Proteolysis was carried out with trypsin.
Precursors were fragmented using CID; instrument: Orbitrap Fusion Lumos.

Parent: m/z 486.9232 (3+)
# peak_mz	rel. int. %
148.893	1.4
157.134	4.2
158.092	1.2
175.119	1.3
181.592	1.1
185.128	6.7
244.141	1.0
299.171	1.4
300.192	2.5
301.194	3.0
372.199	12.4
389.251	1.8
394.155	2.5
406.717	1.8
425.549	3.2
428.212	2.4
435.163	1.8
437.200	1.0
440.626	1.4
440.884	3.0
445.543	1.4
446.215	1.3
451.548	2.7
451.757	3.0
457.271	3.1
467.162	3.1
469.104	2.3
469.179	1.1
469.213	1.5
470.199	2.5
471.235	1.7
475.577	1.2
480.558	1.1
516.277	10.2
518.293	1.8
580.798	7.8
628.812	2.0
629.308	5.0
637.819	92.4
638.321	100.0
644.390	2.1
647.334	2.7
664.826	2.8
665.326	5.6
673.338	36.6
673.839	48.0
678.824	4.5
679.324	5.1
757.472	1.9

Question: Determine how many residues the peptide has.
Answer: Length: 12 residues.

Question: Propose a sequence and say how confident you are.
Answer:
  IANEERVEETLR, very high, 99%

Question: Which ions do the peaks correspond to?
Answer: 175.119 = y1 +R; 389.251 = y3 +TL; 518.293 = y4 +E; 647.334 = y5 +E; 451.757 = y7++ +RV; 516.277 = y8++ +E; 580.798 = y9++ +E; 637.819 = y10++ +N; 425.549 = y10+++; 673.338 = y11++ +A; 185.128 = b2 +IA; 299.171 = b3 +N; 428.212 = b4 +E; 406.717 = b7++ +ERV; 471.235 = b8++ +E; 158.092 = y1-NH3; 628.812 = y10-H2O++; 629.308 = y10-NH3++; 664.826 = y11-NH3++; 157.134 = a2; 638.321 = y10++ isotope; 673.839 = y11++ isotope